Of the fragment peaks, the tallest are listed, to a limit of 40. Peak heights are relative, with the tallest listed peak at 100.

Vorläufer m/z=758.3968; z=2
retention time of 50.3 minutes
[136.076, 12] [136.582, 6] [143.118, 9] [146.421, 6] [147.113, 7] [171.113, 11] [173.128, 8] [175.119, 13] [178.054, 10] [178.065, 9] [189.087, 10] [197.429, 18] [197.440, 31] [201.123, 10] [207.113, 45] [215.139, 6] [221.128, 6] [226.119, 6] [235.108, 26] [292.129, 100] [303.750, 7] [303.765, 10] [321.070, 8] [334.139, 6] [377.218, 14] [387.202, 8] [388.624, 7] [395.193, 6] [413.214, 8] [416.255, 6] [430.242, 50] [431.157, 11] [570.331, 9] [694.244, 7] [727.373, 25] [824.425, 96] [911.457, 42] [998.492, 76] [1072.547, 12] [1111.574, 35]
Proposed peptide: SFGLLSSPPAEPASR, firm
Molecular formula: C67H106N18O22; Mass error: +4.0 ppm; Bond coverage: 9 of 14; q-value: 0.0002; Observed mass: 1514.779 Da; Order taken from the database: S1-F2, P9-E11, P12-S14
Peak assignments:
[136.076, 12](?) [136.582, 6](?) [143.118, 9](int. GL-28) [146.421, 6](?) [147.113, 7](?) [171.113, 11](int. GL) [173.128, 8](int. LS-28) [175.119, 13](y1) [178.054, 10](?) [178.065, 9](?) [189.087, 10](?) [197.429, 18](?) [197.440, 31](?) [201.123, 10](int. LS) [207.113, 45](a2) [215.139, 6](?) [221.128, 6](?) [226.119, 6](?) [235.108, 26](b2) [292.129, 100](b3) [303.750, 7](?) [303.765, 10](?) [321.070, 8](?) [334.139, 6](?) [377.218, 14](?) [387.202, 8](b4-18) [388.624, 7](?) [395.193, 6](int. PPAE) [413.214, 8](y4-17) [416.255, 6](?) [430.242, 50](y4) [431.157, 11](?) [570.331, 9](?) [694.244, 7](?) [727.373, 25](y7) [824.425, 96](y8) [911.457, 42](y9) [998.492, 76](y10) [1072.547, 12](?) [1111.574, 35](y11)

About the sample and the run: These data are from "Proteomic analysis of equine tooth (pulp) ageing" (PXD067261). Sample species: Equus caballus. Recorded for this sample: material: dental pulp of cheek tooth; extract: guanidine hydrochloride extract. Protease used: trypsin. The peptides were measured on Q Exactive HF.